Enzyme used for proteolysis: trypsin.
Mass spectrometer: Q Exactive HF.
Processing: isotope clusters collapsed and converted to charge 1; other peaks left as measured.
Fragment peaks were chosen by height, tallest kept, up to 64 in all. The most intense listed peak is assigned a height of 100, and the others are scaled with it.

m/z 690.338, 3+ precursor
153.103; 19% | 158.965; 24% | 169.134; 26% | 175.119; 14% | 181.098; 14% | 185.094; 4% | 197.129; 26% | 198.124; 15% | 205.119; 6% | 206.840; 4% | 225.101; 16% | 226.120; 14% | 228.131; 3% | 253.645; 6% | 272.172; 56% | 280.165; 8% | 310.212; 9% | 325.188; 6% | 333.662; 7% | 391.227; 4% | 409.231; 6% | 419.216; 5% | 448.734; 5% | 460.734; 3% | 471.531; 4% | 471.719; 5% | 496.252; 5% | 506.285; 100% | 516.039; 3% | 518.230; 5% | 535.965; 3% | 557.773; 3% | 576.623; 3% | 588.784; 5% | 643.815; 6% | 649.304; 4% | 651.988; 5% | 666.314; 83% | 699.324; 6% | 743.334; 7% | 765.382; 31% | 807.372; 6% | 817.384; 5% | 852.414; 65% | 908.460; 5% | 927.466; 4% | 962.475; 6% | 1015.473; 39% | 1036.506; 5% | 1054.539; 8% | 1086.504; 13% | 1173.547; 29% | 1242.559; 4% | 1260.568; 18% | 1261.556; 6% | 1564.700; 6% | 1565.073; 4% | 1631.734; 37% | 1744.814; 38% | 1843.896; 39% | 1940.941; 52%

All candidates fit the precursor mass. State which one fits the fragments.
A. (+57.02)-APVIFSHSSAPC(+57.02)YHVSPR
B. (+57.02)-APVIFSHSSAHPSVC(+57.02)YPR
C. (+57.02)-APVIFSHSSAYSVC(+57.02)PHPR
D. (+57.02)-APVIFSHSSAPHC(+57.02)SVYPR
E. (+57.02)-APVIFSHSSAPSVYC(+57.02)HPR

Candidate C, (+57.02)-APVIFSHSSAYSVC(+57.02)PHPR. Compare the matched b and y ions: 15 for A, 15 for B, 23 for C, 15 for D and 17 for E.

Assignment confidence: 0.85
Ions assigned: 169.134 -> internal-PV-CO; 175.119 -> y1+; 197.129 -> internal-PV; 198.124 -> a2+; 205.119 -> y3++; 225.101 -> internal-SH; 226.120 -> b2+; 253.645 -> y4++; 272.172 -> y2+; 310.212 -> internal-PVI; 325.188 -> b3+; 333.662 -> y5++; 409.231 -> y3+; 448.734 -> b8++; 506.285 -> y4+; 643.815 -> b12-H2O++; 666.314 -> y5+; 699.324 -> y12++; 765.382 -> y6+; 807.372 -> y14-H2O++; 852.414 -> y7+; 962.475 -> y17-NH3++; 1015.473 -> y8+; 1036.506 -> b10-H2O+; 1054.539 -> b10+; 1086.504 -> y9+; 1173.547 -> y10+; 1242.559 -> y11-H2O+; 1260.568 -> y11+; 1631.734 -> y14+; 1744.814 -> y15+; 1843.896 -> y16+; 1940.941 -> y17+